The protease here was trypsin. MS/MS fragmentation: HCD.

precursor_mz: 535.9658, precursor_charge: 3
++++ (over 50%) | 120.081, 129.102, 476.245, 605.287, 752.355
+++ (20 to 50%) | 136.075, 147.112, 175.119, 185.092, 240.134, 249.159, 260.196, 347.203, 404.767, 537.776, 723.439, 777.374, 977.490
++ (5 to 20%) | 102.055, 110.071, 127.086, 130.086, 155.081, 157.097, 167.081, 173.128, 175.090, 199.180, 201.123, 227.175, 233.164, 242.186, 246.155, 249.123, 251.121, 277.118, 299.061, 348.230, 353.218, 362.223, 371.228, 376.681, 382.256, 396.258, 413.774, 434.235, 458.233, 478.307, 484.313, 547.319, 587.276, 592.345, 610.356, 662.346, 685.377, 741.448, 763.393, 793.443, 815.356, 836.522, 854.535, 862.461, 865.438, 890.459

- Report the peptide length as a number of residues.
  The peptide is 13 residues long.

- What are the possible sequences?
  EKLKELIFEETAR
Certainty: 99%

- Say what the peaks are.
  a1 = 102.06; immonium F = 120.08; y1 = 175.12; LI-CO internal = 199.18; LI internal = 227.18; b2-H2O = 240.13; KL internal = 242.19; y2 = 246.16; FE-CO internal = 249.12; FE internal = 277.12; y3 = 347.20; b3-H2O = 353.22; b6-H2O²⁺ = 362.22; b3 = 371.23; y6²⁺ = 376.68; y4-H2O = 458.23; y4 = 476.25; LKEL internal = 484.31; y5-H2O = 587.28; y5 = 605.29; b5-H2O = 610.36; b6-H2O = 723.44; b6 = 741.45; y6 = 752.36; b7-H2O = 836.52; b7 = 854.54; y7 = 865.44

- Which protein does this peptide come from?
  Mitogen-activated protein kinase 1 (MAPK1, P28482), residues 341 to 353.

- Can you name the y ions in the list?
  y1, y2, y3, y4, y5, y6 and y7.

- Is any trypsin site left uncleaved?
  Yes; the enzyme missed 2, after K2 and K4.